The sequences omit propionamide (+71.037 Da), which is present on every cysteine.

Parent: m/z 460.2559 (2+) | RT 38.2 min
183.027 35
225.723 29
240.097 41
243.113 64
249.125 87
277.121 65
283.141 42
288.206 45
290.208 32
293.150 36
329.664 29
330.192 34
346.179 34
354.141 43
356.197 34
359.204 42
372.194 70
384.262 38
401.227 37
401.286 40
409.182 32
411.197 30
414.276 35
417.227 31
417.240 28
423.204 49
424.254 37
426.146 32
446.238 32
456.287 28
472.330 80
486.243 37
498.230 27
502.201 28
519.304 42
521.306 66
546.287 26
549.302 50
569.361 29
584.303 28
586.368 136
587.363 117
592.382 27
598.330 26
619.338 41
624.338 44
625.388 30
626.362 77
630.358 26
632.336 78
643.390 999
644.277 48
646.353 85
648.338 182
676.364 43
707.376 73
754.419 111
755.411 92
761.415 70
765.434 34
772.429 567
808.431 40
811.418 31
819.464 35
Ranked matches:
1. FEGNALLR (near certain, 99%)
Calculated monoisotopic mass: 918.4923 Da
Mass error: +5.4 ppm
Intensity explained: 51%
Bonds covered: 6 of 7
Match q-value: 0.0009
From protein: Small ribosomal subunit protein uS4 (RPS9, P46781)
Peptide ends: one end was not made by the enzyme
Residues the ladder does not order: L7-R8
Matched peaks: 643.39 y6; 772.43 y7; 586.37 y5; 754.42 y7-H2O; 755.41 y7-NH3; 249.13 a2; 472.33 y4; 626.36 y6-NH3; 277.12 b2; 288.21 y2; 401.29 y3; 384.26 y3-NH3; 502.20 b5-NH3

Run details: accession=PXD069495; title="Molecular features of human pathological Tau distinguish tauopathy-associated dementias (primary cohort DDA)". Sample origin: Homo sapiens. Sample details: material: cerebral cortex; clinical group: chronic traumatic encephalopathy; extract: sarkosyl-insoluble fraction. The sample was digested using trypsin. Spectrometer: timsTOF Pro.